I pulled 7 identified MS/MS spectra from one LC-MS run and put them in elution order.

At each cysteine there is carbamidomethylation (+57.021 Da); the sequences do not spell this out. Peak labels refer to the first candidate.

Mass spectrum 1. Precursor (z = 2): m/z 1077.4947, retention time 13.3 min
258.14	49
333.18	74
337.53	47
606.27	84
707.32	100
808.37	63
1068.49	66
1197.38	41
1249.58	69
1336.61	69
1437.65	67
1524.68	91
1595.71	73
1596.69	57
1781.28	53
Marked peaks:
m/z 333.18: y3
m/z 606.27: y6
m/z 707.32: y7
m/z 808.37: y8
m/z 1249.58: y13
m/z 1336.61: y14
m/z 1437.65: y15
m/z 1524.68: y16
m/z 1595.71: y17
m/z 258.14: b2
m/z 1068.49: p-H2O²⁺
Proposed sequence: KEEATASTSGAANQTTGTDADK
Conf.: 90%
Modifications: none
Formula: C84H140N26O40
Residues whose order the peaks leave open: K1-E2, E3-T5, G10-Q14, G17-D19, A20-K22

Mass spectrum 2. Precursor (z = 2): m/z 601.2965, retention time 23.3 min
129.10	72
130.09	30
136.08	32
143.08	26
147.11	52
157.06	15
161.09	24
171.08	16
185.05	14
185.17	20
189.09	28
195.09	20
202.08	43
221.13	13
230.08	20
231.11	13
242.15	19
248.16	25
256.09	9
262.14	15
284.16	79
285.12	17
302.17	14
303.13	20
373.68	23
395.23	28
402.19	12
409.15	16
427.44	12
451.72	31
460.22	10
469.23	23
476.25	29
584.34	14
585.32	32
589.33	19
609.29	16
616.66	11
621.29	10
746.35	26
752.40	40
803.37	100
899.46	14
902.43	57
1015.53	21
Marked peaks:
m/z 147.11: y1
m/z 248.16: y2
m/z 476.25: y4
m/z 589.33: y5
m/z 752.40: y6
m/z 899.46: y7
m/z 202.08: b2
m/z 303.13: b3
m/z 129.10: y1-H2O
m/z 130.09: y1-NH3
m/z 185.05: b2-NH3
m/z 285.12: b3-H2O
m/z 136.08: Imm-Y
Proposed sequence: SNTFYINNTK
Conf.: 99%
Modifications: none
Formula: C53H80N14O18
Residues whose order the peaks leave open: S1-N2

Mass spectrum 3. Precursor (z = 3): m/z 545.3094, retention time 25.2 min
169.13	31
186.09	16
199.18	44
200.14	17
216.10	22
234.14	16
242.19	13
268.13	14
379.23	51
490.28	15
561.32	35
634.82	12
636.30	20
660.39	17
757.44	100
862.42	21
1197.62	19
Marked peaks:
m/z 490.28: y4
m/z 561.32: y5
m/z 660.39: y6
m/z 757.44: y7
m/z 379.23: y7²⁺
m/z 268.13: b4²⁺
m/z 636.30: b5
m/z 242.19: y2-H2O
m/z 216.10: a2
Proposed sequence: NEKYTLKPVAETLK
Conf.: 90%
Modifications: none
Formula: C74H124N18O23
Residues whose order the peaks leave open: N1-Y4, L6-K7, E11-K14

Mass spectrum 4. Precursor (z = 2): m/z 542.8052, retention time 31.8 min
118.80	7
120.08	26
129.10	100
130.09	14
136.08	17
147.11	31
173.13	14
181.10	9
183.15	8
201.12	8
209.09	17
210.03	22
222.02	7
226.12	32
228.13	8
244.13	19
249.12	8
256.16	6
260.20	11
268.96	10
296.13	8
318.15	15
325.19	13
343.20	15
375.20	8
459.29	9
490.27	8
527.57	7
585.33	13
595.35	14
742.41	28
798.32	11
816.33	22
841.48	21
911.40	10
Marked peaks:
m/z 147.11: y1
m/z 260.20: y2
m/z 595.35: y5
m/z 742.41: y6
m/z 841.48: y7
m/z 244.13: b2
m/z 343.20: b3
m/z 490.27: b4
m/z 129.10: y1-H2O
m/z 130.09: y1-NH3
m/z 226.12: b2-H2O
m/z 325.19: b3-H2O
m/z 249.12: internal-TF
m/z 120.08: Imm-F
Proposed sequence: DKVFSTFLK
Conf.: 99%
Modifications: none
Formula: C52H81N11O14
Residues whose order the peaks leave open: D1-K2, S5-F7

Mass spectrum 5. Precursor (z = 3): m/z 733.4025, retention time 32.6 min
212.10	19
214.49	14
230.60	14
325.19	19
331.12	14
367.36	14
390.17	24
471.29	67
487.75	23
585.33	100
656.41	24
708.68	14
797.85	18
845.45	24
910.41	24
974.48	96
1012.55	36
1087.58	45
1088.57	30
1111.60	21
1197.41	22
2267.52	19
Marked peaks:
m/z 471.29: y4
m/z 656.41: y6
m/z 1012.55: y9
m/z 1111.60: y10
m/z 585.33: b5
m/z 845.45: b7
m/z 974.48: b8
m/z 487.75: b8²⁺
m/z 1087.58: b9
m/z 212.10: internal-PN
m/z 325.19: internal-PNI
m/z 390.17: internal-PYE
Proposed sequence: DRSLLPYEIVNNQGKPNIK
Conf.: 90%
Modifications: none
Formula: C97H160N28O30
Residues whose order the peaks leave open: D1-L5, P6-Y7, N11-Q13, G14-K15, P16-K19

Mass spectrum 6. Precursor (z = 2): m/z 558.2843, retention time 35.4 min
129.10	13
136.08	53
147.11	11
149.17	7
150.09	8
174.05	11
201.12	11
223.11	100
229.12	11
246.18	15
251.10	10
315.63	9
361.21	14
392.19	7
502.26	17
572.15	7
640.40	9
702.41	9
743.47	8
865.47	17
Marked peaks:
m/z 147.11: y1
m/z 246.18: y2
m/z 361.21: y3
m/z 702.41: y6
m/z 865.47: y7
m/z 251.10: b2
m/z 129.10: y1-H2O
m/z 223.11: a2
m/z 201.12: internal-DI-CO
m/z 229.12: internal-DI
m/z 136.08: Imm-Y
Proposed sequence: SYYDILDVK
Conf.: 99%
Modifications: none
Formula: C52H78N10O17
Residues whose order the peaks leave open: S1-Y2, D4-L6

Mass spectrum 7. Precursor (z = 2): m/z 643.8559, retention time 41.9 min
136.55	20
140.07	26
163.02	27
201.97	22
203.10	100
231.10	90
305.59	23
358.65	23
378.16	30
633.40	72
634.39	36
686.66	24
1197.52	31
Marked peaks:
m/z 633.40: y5
m/z 231.10: b2
m/z 378.16: b3
m/z 203.10: a2
Proposed sequence: TEFLYPLLYK
Conf.: 90%
Modifications: none
Formula: C65H95N11O16
Residues whose order the peaks leave open: T1-E2, L4-Y5, P6-K10

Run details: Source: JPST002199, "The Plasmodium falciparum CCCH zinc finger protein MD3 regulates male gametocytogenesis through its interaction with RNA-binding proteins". The study asks how the CCCH zinc finger protein MD3 controls male gametocyte development in Plasmodium falciparum. Proximity labelling (BioID) of MD3 in gametocytes, followed by mass spectrometry of the biotinylated proteins, was used to map its interaction network. Sample details: organism: Plasmodium falciparum. Enzyme used for proteolysis: trypsin. MS/MS fragmentation: HCD.